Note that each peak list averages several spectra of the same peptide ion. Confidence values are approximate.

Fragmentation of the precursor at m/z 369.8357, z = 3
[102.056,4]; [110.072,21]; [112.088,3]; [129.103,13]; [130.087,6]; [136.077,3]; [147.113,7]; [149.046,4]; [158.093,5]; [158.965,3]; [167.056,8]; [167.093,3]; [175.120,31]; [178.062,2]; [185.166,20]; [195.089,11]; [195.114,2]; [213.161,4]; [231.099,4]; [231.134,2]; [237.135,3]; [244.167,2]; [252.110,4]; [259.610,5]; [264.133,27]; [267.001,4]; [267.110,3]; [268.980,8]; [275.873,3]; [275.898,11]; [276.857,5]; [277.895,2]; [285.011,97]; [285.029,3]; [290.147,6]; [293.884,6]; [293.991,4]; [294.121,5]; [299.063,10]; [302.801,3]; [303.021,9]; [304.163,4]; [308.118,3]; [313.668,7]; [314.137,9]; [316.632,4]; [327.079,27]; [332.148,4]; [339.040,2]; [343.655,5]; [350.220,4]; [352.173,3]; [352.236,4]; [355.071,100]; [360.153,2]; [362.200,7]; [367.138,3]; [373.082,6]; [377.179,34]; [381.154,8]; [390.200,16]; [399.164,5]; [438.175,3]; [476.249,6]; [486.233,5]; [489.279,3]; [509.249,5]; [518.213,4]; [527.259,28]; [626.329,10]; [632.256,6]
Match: GHHEGNVSDR, near certain
Theoretical neutral mass: 1106.4853 Da | Cleavages seen: 8 of 9 | Source protein: Poly(A) polymerase I (pcnB, P0ABF1) | Position in protein: 125-134 | Residues the ladder does not order: G1-H2
Peak identities:
175.120	y1
290.147	y2
377.179	y3
476.249	y4
195.089	b2
332.148	b3
231.099	b4^2
518.213	b5
259.610	b5^2
632.256	b6
316.632	b6^2
158.093	y1-17
360.153	y3-17
314.137	b3-18
308.118	b6-17^2
167.093	a2
438.175	internal-HEGN
102.056	immonium E
110.072	immonium H
112.088	immonium R-17

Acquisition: Sample: Escherichia coli. Precursors were fragmented using HCD.